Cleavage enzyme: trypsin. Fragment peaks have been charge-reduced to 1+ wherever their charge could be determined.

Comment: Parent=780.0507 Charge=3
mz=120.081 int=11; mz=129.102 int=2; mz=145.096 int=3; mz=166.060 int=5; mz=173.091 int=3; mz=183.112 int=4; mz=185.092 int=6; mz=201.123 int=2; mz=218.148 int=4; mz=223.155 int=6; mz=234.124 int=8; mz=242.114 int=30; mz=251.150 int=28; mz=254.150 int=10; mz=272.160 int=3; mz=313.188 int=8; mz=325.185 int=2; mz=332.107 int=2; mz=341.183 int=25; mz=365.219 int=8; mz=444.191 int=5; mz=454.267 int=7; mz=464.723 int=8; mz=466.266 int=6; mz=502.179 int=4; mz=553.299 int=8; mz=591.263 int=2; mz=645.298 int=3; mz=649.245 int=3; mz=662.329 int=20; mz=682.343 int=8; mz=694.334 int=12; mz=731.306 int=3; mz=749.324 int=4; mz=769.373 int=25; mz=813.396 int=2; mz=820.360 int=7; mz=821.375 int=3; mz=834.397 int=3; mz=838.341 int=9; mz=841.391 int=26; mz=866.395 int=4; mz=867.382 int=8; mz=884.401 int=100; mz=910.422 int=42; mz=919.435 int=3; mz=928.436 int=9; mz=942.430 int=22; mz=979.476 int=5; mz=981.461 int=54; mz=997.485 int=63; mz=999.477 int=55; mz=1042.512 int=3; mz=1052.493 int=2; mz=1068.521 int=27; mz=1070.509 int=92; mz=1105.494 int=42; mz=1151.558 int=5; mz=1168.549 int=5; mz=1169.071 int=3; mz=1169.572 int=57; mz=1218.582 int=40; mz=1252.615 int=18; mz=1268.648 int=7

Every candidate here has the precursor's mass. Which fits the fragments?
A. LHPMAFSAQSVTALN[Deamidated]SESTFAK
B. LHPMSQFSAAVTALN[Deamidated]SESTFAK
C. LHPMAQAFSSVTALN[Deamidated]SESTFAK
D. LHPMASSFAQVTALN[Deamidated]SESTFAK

Chosen: B (LHPMSQFSAAVTALN[Deamidated]SESTFAK). Matching b and y ions: 14 for A, 18 for B, 14 for C and 14 for D.

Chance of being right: 0.99
Peak assignments: {"y_8": 884.401, "b_10": 1070.509, "y_9": 997.485, "b_11": 1169.572, "b_9": 999.477, "b_9-18": 981.461, "b_8-18": 910.422, "b_2": 251.150, "y_10": 1068.521, "y_7": 769.373, "b_13-18(2+)": 662.329, "b_12-18": 1252.615, "b_6": 694.334, "imm(F)": 120.081, "internal AVT-18": 254.150, "b_8": 928.436, "y_3": 365.219, "b_8(2+)": 464.723, "y_6": 682.343, "y_5": 553.299, "y_8-17": 867.382, "y_12": 1268.648, "a_2": 223.155, "y_4": 466.266, "internal PMSQ": 444.191, "b_11-18": 1151.558, "y_9-18": 979.476, "y_2": 218.148, "y_3(2+)": 183.112, "y_8-18": 866.395, "a_10": 1042.512, "internal TA": 173.091, "internal TA-28": 145.096, "internal AVT": 272.160, "b_10-18": 1052.493, "internal PMSQF": 591.263, "y_1-18": 129.102, "internal N[Deamidated]SE": 332.107, "y_2-17": 201.123}